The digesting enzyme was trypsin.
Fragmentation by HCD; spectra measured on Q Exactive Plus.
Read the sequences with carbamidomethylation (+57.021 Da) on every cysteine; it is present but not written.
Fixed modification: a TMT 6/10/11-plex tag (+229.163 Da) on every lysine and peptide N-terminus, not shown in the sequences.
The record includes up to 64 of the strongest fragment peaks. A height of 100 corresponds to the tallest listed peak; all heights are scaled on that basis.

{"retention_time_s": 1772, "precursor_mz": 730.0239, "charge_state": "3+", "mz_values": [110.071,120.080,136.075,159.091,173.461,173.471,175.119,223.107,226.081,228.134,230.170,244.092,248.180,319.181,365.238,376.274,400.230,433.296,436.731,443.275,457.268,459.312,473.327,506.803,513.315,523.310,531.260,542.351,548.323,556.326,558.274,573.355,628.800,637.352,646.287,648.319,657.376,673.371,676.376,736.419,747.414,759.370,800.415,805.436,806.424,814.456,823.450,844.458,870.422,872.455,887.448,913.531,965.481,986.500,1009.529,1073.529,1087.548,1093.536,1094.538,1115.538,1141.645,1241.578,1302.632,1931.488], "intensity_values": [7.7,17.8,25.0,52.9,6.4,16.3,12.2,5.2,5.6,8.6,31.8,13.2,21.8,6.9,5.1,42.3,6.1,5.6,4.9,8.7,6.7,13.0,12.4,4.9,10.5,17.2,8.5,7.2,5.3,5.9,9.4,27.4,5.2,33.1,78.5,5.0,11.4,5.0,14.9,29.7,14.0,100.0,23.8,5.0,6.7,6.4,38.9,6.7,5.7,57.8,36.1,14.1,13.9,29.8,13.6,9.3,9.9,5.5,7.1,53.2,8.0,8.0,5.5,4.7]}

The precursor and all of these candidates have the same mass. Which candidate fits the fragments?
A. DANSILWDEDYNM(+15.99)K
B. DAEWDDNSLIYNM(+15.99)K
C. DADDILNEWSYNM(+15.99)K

C (DADDILNEWSYNM(+15.99)K). b and y ions matched in the spectrum: 5 for A, 5 for B and 13 for C.

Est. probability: 99%
Annotated peaks: 136.075 -> Imm-Y; 159.091 -> Imm-W; 226.081 -> internal NE-H2O; 228.134 -> internal LN; 230.170 -> whole tag; 244.092 -> internal NE; 319.181 -> y3²⁺; 376.274 -> y1; 459.312 -> y2-CH4SO; 523.310 -> y2; 531.260 -> b3; 573.355 -> y3-CH4SO; 637.352 -> y3; 646.287 -> b4; 736.419 -> y4-CH4SO; 759.370 -> b5; 800.415 -> y4; 823.450 -> y5-CH4SO; 844.458 -> a6; 870.422 -> y5-NH3; 872.455 -> b6; 887.448 -> y5; 986.500 -> b7; 1009.529 -> y6-CH4SO; 1073.529 -> y6; 1087.548 -> a8; 1094.538 -> p²⁺; 1115.538 -> b8